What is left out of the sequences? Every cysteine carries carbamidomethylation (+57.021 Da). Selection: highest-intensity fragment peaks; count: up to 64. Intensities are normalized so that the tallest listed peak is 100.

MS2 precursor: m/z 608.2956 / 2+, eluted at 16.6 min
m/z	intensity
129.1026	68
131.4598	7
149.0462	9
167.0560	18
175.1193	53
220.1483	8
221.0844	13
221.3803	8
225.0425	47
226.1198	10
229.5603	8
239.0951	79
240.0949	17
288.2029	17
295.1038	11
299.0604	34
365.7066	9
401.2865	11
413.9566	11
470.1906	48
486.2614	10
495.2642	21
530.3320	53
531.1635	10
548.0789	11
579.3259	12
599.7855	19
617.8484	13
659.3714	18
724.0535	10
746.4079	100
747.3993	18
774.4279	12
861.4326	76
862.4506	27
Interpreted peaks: {"y1": 175.1193, "y2": 288.2029, "y3": 401.2865, "y4": 530.3320, "y5": 659.3714, "y6": 746.4079, "y7": 861.4326, "y8++": 495.2642, "b4": 470.1906, "y8-H2O++": 486.2614, "prec-NH3++": 599.7855}
Best hit: [-17.0265]-QDKDSEELLR (confidence 99%)
Mods: cyclisation to pyroglutamate on the N-terminus; Chemical formula: C50H82N14O21; Mass error: -1.0 ppm; Stretches of unproven order: Q1-D2

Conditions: Taxonomy: Homo sapiens. Digested with trypsin. Fragmented by HCD.